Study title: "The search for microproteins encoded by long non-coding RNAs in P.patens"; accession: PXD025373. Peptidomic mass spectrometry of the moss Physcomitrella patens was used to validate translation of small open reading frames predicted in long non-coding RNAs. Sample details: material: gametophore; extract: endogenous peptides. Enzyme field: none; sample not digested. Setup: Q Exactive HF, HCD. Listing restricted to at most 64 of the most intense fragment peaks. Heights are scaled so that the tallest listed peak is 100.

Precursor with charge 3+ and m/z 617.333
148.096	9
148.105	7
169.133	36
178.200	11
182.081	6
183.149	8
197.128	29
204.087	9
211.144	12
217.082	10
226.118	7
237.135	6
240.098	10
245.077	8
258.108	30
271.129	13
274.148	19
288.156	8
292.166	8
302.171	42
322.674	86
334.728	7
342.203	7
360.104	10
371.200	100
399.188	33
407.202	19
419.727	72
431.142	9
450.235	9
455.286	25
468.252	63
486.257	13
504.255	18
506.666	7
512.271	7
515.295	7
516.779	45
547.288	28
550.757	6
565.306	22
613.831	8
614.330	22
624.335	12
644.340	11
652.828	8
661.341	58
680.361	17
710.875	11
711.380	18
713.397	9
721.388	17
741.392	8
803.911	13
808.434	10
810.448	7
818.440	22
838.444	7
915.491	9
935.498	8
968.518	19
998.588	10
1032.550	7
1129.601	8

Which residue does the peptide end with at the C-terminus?
Serine (S)

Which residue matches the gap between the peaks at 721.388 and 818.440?
Peak-to-peak difference 97.052; matches proline (P), residue mass 97.053.

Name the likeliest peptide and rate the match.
{"APSPPPPPPPPPPPPQPVS": 0.95, "PASPPPPPPPPPPPPQPVS": 0.05}
The peaks leave doubt about the order of one residue pair.

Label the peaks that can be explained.
y3+ +PVS: 302.17
y6+ +PPQ: 624.34
y7+ +P: 721.39
y8+ +P: 818.44
y9+ +P: 915.49
b5+: 450.24
b6+ +P: 547.29
b7+ +P: 644.34
b8+ +P: 741.39
b9+ +P: 838.44
b10+ +P: 935.50
b11+ +P: 1032.55
b12+ +P: 1129.60
a8+: 713.40
a9+: 810.45

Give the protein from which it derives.
RING-type domain-containing protein (LOC112275122, A0A7I4CAZ9), residues 695 to 713.

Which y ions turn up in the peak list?
y3, y6, y7, y8 and y9.

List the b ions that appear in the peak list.
b5, b6, b7, b8, b9, b10, b11 and b12.